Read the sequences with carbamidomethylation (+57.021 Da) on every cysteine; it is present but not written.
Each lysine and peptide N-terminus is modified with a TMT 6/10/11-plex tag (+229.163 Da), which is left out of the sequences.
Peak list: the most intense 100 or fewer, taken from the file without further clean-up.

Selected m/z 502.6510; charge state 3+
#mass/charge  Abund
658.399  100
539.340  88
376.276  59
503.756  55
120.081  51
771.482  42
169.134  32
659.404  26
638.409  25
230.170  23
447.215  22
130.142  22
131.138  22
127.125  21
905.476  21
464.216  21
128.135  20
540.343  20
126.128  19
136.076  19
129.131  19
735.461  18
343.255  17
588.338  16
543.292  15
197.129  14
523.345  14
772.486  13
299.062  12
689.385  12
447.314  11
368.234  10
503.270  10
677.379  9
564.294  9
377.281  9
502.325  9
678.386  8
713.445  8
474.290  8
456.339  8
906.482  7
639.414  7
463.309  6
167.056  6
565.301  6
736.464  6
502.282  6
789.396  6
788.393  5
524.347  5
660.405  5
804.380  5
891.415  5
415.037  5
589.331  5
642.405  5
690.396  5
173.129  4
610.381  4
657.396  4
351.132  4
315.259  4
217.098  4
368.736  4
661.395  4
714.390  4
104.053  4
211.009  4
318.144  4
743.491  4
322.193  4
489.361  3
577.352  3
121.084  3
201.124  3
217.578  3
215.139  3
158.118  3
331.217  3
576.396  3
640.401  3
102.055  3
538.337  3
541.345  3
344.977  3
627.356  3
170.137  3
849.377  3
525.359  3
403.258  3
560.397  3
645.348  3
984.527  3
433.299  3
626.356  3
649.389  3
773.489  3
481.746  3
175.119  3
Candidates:
1. LISDLPVYK (secure, 99%)
Molecular formula: C66[13C]8H122N12[15N]2O18
Calculated mass: 1504.9271 Da
Precursor mass error: +2.7 ppm
Cleavages seen: 7 of 8
Residues the ladder does not order: S3-D4
Fragment assignments: 376.276: y1, 539.340: y2, 638.409: y3, 735.461: y4, 368.234: y4^2, 343.255: b1, 456.339: b2, 658.399: b4, 771.482: b5, 525.359: b3-H2O, 315.259: a1, 743.491: a5, 169.134: PV-CO internal, 173.129: IS-CO internal, 197.129: PV internal, 201.124: IS internal, 136.076: imm Y, 230.170: intact tag, 126.128: reporter, 127.125: reporter, 128.135: reporter, 129.131: reporter, 130.142: reporter, 131.138: reporter, 170.137: PV-CO internal+i, 368.736: y4^2+i, 377.281: y1+i, 540.343: y2+i, 541.345: y2+2i, 639.414: y3+i, 659.404: b4+i, 660.405: b4+2i, 736.464: y4+i, 772.486: b5+i, 773.489: b5+2i

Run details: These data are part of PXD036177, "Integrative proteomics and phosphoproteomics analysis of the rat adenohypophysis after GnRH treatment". Sample organism: Rattus norvegicus. The digestion used trypsin. The measurements used Q Exactive HF as the mass spectrometer and HCD for fragmentation.